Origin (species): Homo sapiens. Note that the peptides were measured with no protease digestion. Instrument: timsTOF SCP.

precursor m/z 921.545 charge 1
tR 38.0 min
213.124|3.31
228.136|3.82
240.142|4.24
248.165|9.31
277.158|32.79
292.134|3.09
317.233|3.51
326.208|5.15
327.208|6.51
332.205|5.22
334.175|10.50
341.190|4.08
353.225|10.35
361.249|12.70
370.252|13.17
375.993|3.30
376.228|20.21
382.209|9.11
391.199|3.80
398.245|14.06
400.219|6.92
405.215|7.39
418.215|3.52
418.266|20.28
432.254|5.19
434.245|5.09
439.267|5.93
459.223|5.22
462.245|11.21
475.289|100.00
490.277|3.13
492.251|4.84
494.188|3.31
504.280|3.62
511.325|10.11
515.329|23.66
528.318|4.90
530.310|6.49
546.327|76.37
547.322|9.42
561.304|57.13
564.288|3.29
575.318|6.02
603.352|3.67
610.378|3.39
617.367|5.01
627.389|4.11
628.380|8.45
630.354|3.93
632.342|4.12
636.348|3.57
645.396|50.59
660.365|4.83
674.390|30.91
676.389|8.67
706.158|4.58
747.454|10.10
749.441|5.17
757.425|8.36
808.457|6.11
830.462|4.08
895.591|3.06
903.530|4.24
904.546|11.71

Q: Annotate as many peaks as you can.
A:
- int. VAG, 228.14
- y_2, 248.17
- b_2, 277.16
- int. YVA, 334.18
- y_3, 361.25
- b_3, 376.23
- int. YVAG, 391.20
- y_4, 418.27
- y_5, 475.29
- b_5, 504.28
- y_6-H2O, 528.32
- y_6, 546.33
- y_6 isotope, 547.32
- b_6, 561.30
- y_7-H2O, 627.39
- y_7-NH3, 628.38
- y_7, 645.40
- b_7, 674.39
- b_8-H2O, 757.43
- y_8, 808.46
- prec-H2O, 903.53

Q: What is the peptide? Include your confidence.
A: IYVAGGLTK, probability 99%

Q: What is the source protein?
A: Kelch-like protein 24 (KLHL24, Q6TFL4), residues 504 to 512.

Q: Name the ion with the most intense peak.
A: That's y_5 at m/z 475.289, in other words the last 5 residues (GGLTK), charge 1+.

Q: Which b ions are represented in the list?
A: b2, b3, b5, b6 and b7.

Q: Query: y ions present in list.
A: y2, y3, y4, y5, y6, y7 and y8.